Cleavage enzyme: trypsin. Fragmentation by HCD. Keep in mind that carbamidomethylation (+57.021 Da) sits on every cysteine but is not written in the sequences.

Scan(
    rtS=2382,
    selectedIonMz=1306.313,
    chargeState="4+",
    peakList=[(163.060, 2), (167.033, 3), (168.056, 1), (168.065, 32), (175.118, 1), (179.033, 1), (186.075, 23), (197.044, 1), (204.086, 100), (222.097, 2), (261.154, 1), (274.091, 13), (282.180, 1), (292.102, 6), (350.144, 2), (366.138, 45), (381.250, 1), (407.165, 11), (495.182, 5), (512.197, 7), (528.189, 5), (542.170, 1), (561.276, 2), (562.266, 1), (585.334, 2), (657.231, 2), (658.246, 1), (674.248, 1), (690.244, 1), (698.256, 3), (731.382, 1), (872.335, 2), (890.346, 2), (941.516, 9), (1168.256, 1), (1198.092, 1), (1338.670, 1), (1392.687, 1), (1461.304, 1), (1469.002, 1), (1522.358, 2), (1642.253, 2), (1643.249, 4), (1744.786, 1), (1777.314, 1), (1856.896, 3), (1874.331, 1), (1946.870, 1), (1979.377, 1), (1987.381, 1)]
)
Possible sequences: none found
Precursor neutral mass: 5221.223 Da